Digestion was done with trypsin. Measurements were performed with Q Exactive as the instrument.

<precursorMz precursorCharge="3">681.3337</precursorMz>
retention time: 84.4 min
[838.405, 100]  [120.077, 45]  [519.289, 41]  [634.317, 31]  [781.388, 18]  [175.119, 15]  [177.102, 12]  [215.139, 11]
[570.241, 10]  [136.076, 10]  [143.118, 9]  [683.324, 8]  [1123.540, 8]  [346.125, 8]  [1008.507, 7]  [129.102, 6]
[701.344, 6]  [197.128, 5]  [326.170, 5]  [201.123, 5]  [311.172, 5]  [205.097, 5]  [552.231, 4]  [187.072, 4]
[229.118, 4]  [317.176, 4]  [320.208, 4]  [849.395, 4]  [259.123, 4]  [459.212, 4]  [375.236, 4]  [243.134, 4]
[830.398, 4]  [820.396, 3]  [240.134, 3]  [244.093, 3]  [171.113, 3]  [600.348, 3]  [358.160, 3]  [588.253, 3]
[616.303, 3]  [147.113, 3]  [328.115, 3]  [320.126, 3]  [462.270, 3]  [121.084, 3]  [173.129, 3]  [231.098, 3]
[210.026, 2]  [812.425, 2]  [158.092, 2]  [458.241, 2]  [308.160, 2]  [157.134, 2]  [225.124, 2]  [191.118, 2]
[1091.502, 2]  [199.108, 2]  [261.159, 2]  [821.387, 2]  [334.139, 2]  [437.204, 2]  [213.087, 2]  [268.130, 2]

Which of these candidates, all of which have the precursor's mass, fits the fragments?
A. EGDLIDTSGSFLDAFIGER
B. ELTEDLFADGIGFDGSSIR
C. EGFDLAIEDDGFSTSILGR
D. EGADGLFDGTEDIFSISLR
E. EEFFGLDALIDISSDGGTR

Candidate B. Per candidate, the matched b and y ions number 3 for A, 13 for B, 3 for C, 3 for D and 1 for E.

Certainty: firm
Ion assignments: 175.119 (y(1)); 375.236 (y(3)); 462.270 (y(4)); 519.289 (y(5)); 634.317 (y(6)); 781.388 (y(7)); 838.405 (y(8)); 1008.507 (y(10)); 1123.540 (y(11)); 243.134 (b(2)); 588.253 (b(5)); 701.344 (b(6)); 1091.502 (b(10)); 158.092 (y(1)-NH3); 616.303 (y(6)-H2O); 820.396 (y(8)-H2O); 821.387 (y(8)-NH3); 225.124 (b(2)-H2O); 326.170 (b(3)-H2O); 570.241 (b(5)-H2O); 683.324 (b(6)-H2O); 830.398 (b(7)-H2O); 215.139 (a(2)); 143.118 (internal-GI-CO); 171.113 (internal-GI); 173.129 (internal-SI-CO); 177.102 (internal-GF-CO); 187.072 (internal-AD); 201.123 (internal-SI); 205.097 (internal-GF); 213.087 (internal-TE-H2O); 229.118 (internal-DL); 231.098 (internal-TE); 244.093 (internal-ADG); 261.159 (internal-LF); 320.126 (internal-GFD); 328.115 (internal-TED-H2O); 334.139 (internal-FAD); 346.125 (internal-TED); 358.160 (internal-EDL); 459.212 (internal-LTED)